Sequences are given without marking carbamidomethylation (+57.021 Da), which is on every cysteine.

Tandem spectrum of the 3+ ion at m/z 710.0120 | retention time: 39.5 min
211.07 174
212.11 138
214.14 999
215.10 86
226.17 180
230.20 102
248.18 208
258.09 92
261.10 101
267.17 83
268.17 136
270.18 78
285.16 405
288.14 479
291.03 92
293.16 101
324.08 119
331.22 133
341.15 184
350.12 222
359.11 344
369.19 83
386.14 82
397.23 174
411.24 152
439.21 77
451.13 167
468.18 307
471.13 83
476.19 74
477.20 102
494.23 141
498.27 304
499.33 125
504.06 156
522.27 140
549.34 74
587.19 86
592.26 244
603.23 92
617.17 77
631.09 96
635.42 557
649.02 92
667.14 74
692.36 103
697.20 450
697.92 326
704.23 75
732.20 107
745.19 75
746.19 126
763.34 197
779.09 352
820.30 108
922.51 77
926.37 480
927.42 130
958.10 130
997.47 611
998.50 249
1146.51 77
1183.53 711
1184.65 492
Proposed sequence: NVATGEYPIWAYQHSYTK (confidence 99%)
Molecular formula: C99H138N24O29
Calculated monoisotopic mass: 2127.0062 Da
Error: +3.8 ppm
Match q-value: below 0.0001
From protein: Phosphate-binding protein PstS (pstS, P46338)
Residues: 237-254
Protein's organism: Bacillus subtilis
Order not fixed by the main ion series: N1-V2, G5-E6, T17-K18
Peak annotations: y2 248.18 | y3 411.24 | y4 498.27 | y5 635.42 | y6 763.34 | y7 926.37 | y8 997.47 | y9 1183.53 | y9 2+ 592.26 | y10 2+ 649.02 | y11 2+ 697.20 | y12 2+ 779.09 | y15 2+ 922.51 | y16 2+ 958.10 | b2 214.14 | b3 285.16 | b4 386.14 | y2-H2O 230.20 | y5-H2O 617.17 | b3-H2O 267.17 | b3-NH3 268.17 | b4-NH3 369.19 | precursor-H2O 3+ 704.23 | y4 13C 499.33 | y7 13C 927.42 | y8 13C 998.50 | y9 13C 1184.65

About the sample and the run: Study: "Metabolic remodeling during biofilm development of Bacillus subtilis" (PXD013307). Origin (species): Bacillus subtilis subsp. subtilis NCIB 3610 = ATCC 6051 = DSM 10. The sample: strain: NCIB 3610; material: pellicle biofilm cells; time: 32 h. Protease: trypsin. Note that fragmentation was by HCD. MS2 resolution: low (0.5 m/z tolerance).